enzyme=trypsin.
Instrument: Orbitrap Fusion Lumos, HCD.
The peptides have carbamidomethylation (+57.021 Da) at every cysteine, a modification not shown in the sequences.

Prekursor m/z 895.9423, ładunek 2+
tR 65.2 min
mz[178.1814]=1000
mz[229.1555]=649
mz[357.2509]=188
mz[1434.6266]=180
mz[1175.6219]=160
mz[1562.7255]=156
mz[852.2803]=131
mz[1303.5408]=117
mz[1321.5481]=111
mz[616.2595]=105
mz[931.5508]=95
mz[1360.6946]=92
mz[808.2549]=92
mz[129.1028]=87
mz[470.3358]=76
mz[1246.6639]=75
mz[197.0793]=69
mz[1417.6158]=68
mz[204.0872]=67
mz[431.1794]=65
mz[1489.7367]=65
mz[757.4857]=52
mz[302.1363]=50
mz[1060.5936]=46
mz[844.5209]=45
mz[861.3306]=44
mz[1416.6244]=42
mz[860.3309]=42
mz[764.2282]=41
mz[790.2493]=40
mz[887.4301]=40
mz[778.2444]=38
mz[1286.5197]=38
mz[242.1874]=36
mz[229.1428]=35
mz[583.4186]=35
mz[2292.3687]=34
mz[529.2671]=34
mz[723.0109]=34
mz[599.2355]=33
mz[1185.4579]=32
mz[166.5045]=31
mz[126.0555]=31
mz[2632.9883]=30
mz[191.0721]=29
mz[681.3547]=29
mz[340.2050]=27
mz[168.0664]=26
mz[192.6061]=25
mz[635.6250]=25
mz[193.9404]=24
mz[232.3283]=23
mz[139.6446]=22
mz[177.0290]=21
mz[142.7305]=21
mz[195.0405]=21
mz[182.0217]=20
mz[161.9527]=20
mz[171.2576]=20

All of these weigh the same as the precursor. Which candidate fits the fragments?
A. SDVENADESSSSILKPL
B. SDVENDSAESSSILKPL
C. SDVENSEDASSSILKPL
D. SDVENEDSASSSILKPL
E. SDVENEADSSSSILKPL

Choice A, SDVENADESSSSILKPL. Looking at matched b and y ions, we get 19 for A, 14 for B, 14 for C, 14 for D and 16 for E.

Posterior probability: 0.99
Interpreted peaks: 229.1555 [y2], 242.1874 [int(LK)], 302.1363 [b3], 357.2509 [y3], 431.1794 [b4], 470.3358 [y4], 583.4186 [y5], 599.2355 [b6-NH3], 616.2595 [b6], 757.4857 [y7], 844.5209 [y8], 860.3309 [b8], 861.3306 [b8 13C], 887.4301 [parent-NH3^2], 931.5508 [y9], 1060.5936 [y10], 1175.6219 [y11], 1246.6639 [y12], 1303.5408 [b13-H2O], 1321.5481 [b13], 1360.6946 [y13], 1416.6244 [b14-H2O], 1417.6158 [b14-NH3], 1434.6266 [b14], 1489.7367 [y14], 1562.7255 [b15]